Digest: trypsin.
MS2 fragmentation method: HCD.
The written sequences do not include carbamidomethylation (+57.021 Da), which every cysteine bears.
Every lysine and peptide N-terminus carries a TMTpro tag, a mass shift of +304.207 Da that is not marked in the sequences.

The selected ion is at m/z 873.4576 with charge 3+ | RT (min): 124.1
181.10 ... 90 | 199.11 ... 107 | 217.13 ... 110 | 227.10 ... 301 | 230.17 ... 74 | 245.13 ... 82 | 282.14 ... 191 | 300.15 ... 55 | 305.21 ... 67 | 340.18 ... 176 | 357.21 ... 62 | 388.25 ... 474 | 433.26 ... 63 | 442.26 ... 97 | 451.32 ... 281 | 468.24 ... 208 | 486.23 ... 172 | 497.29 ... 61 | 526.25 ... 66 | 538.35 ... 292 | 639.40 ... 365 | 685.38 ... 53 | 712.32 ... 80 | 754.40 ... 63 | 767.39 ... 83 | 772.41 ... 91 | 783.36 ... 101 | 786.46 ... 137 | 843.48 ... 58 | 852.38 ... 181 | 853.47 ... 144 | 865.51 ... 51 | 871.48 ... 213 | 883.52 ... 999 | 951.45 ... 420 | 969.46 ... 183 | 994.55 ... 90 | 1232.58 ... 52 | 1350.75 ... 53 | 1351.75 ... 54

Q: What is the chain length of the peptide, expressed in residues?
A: Number of residues: 18.

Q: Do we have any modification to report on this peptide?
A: Yes, list phosphorylation on T1.

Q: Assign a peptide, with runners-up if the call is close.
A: T(+79.97)PEASVPTTPELQPFTSK (prob. 0.99)

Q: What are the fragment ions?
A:
int PT-H2O 181.10
int PT 199.11
int PF-CO 217.13
int PE 227.10
int PF 245.13
int PTT-H2O 282.14
int PTT 300.15
intact tag 305.21
int PEL 340.18
y5-H2O++ 433.26
y5++ 442.26
y1 451.32
int PELQ 468.24
b1 486.23
y6-H2O++ 497.29
int PTTPE 526.25
y2 538.35
y3 639.40
b4-H3PO4 685.38
b3 712.32
b5-H3PO4 772.41
b4 783.36
y4 786.46
b5-H2O 852.38
y5-H2O 865.51
b6-H3PO4 871.48
y5 883.52
b6-H2O 951.45
b6 969.46
y6-NH3 994.55
y9 1350.75
y9 13C 1351.75

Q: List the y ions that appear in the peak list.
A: y1, y2, y3, y4, y5 and y9.